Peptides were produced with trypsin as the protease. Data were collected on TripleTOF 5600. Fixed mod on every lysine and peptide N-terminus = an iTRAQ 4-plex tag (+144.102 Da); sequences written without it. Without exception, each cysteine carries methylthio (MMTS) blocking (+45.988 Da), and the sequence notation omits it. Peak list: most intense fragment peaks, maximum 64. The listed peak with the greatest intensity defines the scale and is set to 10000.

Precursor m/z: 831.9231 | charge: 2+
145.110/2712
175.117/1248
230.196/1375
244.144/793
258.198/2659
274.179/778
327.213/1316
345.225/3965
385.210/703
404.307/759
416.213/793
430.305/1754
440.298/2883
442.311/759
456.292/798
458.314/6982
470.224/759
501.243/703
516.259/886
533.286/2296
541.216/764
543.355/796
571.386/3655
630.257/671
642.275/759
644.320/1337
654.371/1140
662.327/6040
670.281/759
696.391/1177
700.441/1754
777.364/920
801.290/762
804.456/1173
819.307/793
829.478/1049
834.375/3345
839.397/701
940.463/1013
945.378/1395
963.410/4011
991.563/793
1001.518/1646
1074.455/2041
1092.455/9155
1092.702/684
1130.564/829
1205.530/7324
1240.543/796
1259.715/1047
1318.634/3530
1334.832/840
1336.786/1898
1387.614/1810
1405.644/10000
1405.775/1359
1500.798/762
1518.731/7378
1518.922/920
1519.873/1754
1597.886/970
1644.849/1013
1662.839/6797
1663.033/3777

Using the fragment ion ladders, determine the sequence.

Since the precursor at m/z 831.9231 has charge 2+, its neutral mass is 1661.832 Da.

y series from the C-terminal end, starting value H2O + H+ (19.018):
y1 175.117: +156.099 = R
y? 533.286: +358.169 = unidentified residues
y? 662.327: +129.041 = E
y? 777.364: +115.037 = D
y? 834.375: +57.011 = G
y? 963.410: +129.035 = E
y? 1092.455: +129.045 = E
y? 1205.530: +113.075 = L/I
y? 1405.644: +200.114 = a mass that would fit L/I + S, or T + V
The last y ion falls 257.19 short of MH+, which corresponds to L/I with the terminal +144.10

Reading from the N-terminal end, the b series starts at a proton (1.007):
b1 258.198: +257.191 = L/I with the terminal +144.10
b2 345.225: +87.027 = S
b3 458.314: +113.089 = L/I
b4 571.386: +113.072 = L/I
b5 700.441: +129.055 = E
b6 829.478: +129.037 = E
b8 1001.518: +172.040 = a mass that would fit D + G
b9 1130.564: +129.046 = E

Reading, N- to C-terminus: LSLLEEGDE(358.169 Da)R (unresolved stretches are given as masses). L stands for leucine or isoleucine, which have the same mass.

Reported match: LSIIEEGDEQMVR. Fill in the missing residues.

The gap of 358.169 is QMV, calculated 358.167.
Its calculated mass is 1661.842 Da, and the precursor gives 1661.832.

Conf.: confident, 99%
Ions assigned: {"175.117": "y1 +R", "533.286": "y4 +QMV", "662.327": "y5 +E", "777.364": "y6 +D", "834.375": "y7 +G", "963.410": "y8 +E", "1092.455": "y9 +E", "1205.530": "y10 +I", "1318.634": "y11 +I", "1405.644": "y12 +S", "258.198": "b1 +L", "345.225": "b2 +S", "458.314": "b3 +I", "571.386": "b4 +I", "700.441": "b5 +E", "829.478": "b6 +E", "1001.518": "b8 +GD", "1130.564": "b9 +E", "516.259": "y4-NH3", "644.320": "y5-H2O", "1074.455": "y9-H2O", "327.213": "b2-H2O", "440.298": "b3-H2O", "230.196": "a1", "1662.839": "precursor", "145.110": "whole tag"}